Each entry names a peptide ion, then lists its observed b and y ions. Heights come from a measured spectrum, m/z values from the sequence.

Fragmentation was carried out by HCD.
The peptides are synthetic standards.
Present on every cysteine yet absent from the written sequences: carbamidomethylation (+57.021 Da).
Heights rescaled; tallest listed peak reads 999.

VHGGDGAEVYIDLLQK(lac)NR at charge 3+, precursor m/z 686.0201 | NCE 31
175.119	686	y1
237.135	132	b2
262.117	55	b6 2+
289.162	245	y2
297.635	14	b7 2+
309.172	55	y4 2+
411.691	100	b9 2+
422.256	69	y6 2+
466.204	112	b5
489.278	757	y3
493.222	249	b10 2+
523.226	12	b6
549.764	18	b11 2+
594.263	21	b7
617.337	756	y4
667.377	48	y10 2+
723.306	642	b8
730.421	621	y5
784.391	53	b15 2+
822.374	999	b9
843.505	514	y6
853.441	109	y14 2+
910.463	35	y16 2+
958.532	705	y7
985.437	224	b10
1071.616	103	y8
1098.521	13	b11
1213.548	166	b12
1234.679	254	y9
1326.632	103	b13
1439.717	37	b14
1567.775	57	b15

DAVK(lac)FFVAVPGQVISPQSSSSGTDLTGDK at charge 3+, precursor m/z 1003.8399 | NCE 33
147.113	999	y1
187.071	228	b2
286.140	347	b3
319.161	286	y3
420.209	214	y4
486.256	287	b4
533.293	311	y5
633.324	258	b5
879.461	303	b7
950.498	291	b8
980.453	374	y10
1049.567	377	b9
1154.517	719	y12
1379.629	506	y14
1466.661	666	y15

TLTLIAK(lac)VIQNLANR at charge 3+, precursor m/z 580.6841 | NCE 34
175.119	861	y1
215.139	741	b2
360.199	358	y3
587.326	436	y5
828.469	999	y7
927.537	423	y8

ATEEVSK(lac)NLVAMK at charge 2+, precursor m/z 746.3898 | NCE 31
147.113	596	y1
173.092	373	b2
278.153	281	y2
302.135	238	b3
349.190	936	y3
431.177	510	b4
448.259	299	y4
481.771	16	y8 2+
530.246	126	b5
531.305	21	y9 2+
561.343	94	y5
572.298	29	b10 2+
595.826	40	y10 2+
675.386	322	y6
710.871	6	y12 2+
875.502	218	y7
931.437	11	b8
962.534	999	y8
1044.521	71	b9
1061.602	416	y9
1143.589	9	b10
1190.645	239	y10
1319.688	100	y11

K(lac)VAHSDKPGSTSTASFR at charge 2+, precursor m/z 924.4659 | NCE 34
175.119	67	y1
300.192	91	b2
322.187	19	y2
371.229	122	b3
409.219	21	y3
480.257	32	y4
508.288	132	b4
581.304	25	y5
595.320	57	b5
668.336	17	y6
710.347	154	b6
739.355	183	y14 2+
769.384	45	y7
774.874	209	y15 2+
824.408	53	y16 2+
838.442	146	b7
856.416	21	y8
913.437	71	y9
1010.490	999	y10
1138.585	364	y11
1253.612	202	y12
1340.644	399	y13
1477.703	88	y14
1548.740	60	y15

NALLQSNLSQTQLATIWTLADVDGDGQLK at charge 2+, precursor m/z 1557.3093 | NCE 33
147.113	217	y1
186.087	396	b2
260.197	262	y2
299.171	999	b3
412.255	376	b4
445.277	893	y4
560.304	169	y5
617.325	875	y6
732.352	412	y7
831.421	496	y8
854.473	169	b8
946.448	400	y9
1017.485	507	y10
1130.569	348	y11
1130.576	348	y21 2+
1231.616	467	y12
1417.696	454	y13
1631.828	189	y15

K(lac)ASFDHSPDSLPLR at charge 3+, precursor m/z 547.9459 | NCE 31
175.119	999	y1
193.132	119	y3 2+
288.203	72	y2
359.193	210	b3
379.677	431	b6 2+
385.256	428	y3
399.229	267	y7 2+
423.193	279	b7 2+
498.340	19	y4
506.261	123	b4
511.275	145	y9 2+
568.788	51	y10 2+
585.372	311	y5
621.288	153	b5
642.323	107	y11 2+
685.839	451	y12 2+
700.399	140	y6
721.357	303	y13 2+
797.452	606	y7
845.379	124	b7
884.484	298	y8
1021.543	14	y9
1257.575	19	b11
1283.638	34	y11

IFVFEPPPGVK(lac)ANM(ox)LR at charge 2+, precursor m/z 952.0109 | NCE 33
175.119	110	y1
261.160	849	b2
288.203	37	y2
360.228	292	b3
537.292	313	y9 2+
585.819	864	y10 2+
620.318	67	y5
634.345	722	y11 2+
820.435	66	y6
919.503	27	y7
976.524	87	y8
1073.577	322	y9
1170.630	254	y10
1267.683	999	y11
1396.725	80	y12
1543.794	62	y13

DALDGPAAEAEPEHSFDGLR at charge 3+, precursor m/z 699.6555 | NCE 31
175.119	405	y1
187.071	999	b2
288.203	28	y2
300.155	296	b3
345.224	484	y3
415.182	250	b4
416.209	667	y7 2+
460.251	16	y4
472.204	243	b5
529.257	297	y9 2+
569.257	145	b6
593.778	6	y10 2+
607.320	19	y5
629.297	155	y11 2+
640.294	80	b7
693.818	202	y12 2+
694.352	210	y6
711.331	47	b8
729.336	255	y13 2+
764.855	88	y14 2+
813.381	477	y15 2+
831.411	139	y7
841.892	224	y16 2+
899.406	273	y17 2+
905.382	18	b18 2+
911.411	37	b10
955.948	73	y18 2+
960.453	40	y8
1057.506	847	y9
1186.549	234	y10
1257.586	181	y11
1386.628	263	y12
1457.666	43	y13
1528.703	14	y14

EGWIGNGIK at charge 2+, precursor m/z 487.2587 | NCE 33
147.113	612	y1
187.071	80	b2
260.197	340	y2
431.261	999	y4
488.283	463	y5
601.367	400	y6

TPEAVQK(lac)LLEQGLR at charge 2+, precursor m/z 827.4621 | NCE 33
175.119	153	y1
199.108	302	b2
288.203	28	y2
328.150	342	b3
345.224	147	y3
399.187	450	b4
470.261	141	b8 2+
473.283	269	y4
498.256	183	b5
602.326	295	y5
626.314	83	b6
715.410	403	y6
776.938	113	y13 2+
826.430	67	b7
828.494	552	y7
939.515	29	b8
1028.610	635	y8
1156.668	999	y9
1255.737	541	y10
1326.774	422	y11
1455.817	219	y12
1552.869	16	y13

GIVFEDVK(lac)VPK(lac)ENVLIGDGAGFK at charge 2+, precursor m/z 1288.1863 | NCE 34
147.113	334	y1
171.113	261	b2
270.181	977	b3
294.181	214	y2
351.203	320	y3
417.250	144	b4
479.261	419	y5
651.310	999	y7
764.394	490	y8
877.478	452	y9
976.546	163	y10
1090.589	149	y11
1219.632	173	y12
1516.801	907	y14